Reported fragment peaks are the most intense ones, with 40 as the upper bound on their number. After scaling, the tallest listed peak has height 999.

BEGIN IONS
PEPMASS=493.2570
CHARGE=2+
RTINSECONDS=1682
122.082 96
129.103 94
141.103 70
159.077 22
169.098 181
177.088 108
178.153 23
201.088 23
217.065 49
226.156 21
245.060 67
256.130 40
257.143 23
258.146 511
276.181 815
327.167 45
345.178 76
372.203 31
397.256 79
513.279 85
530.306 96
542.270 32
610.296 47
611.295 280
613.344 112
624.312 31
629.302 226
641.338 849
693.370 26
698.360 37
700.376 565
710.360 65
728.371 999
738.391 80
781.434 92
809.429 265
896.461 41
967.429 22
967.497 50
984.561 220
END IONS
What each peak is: 177.088 [y2 +SA]; 345.178 [y4 +PA]; 513.279 [b4]; 257.143 [b4^2]; 641.338 [b5 +Q]; 738.391 [b6 +P]; 809.429 [b7 +A]; 896.461 [b8 +S]; 159.077 [y2-18]; 327.167 [y4-18]; 624.312 [b5-17]; 613.344 [a5]; 781.434 [a7]; 256.130 [int. PAS]
Likeliest peptide: RELNQPASA
Certainty: 0.99
Lower-ranked matches: n/a
Mods: none
Calculated monoisotopic mass: 984.4989 Da
Intensity explained: 28%
Backbone bonds with an ion: 5 of 8
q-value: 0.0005
From protein: Protein TASOR 2 (TASOR2, Q5VWN6)
Residues whose order the peaks leave open: R1-N4

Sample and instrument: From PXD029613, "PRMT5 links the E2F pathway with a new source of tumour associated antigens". The sample originates from Homo sapiens. Immunopeptidomics of HLA class I peptides from HCT116 colon cancer cells treated with the PRMT5 inhibitor T1-44 or DMSO vehicle. The aim is to find retained-intron-derived peptides presented on MHC class I after PRMT5 inhibition. Which protease was used? None; the peptides were measured undigested. Analysis was carried out on Orbitrap Fusion Lumos.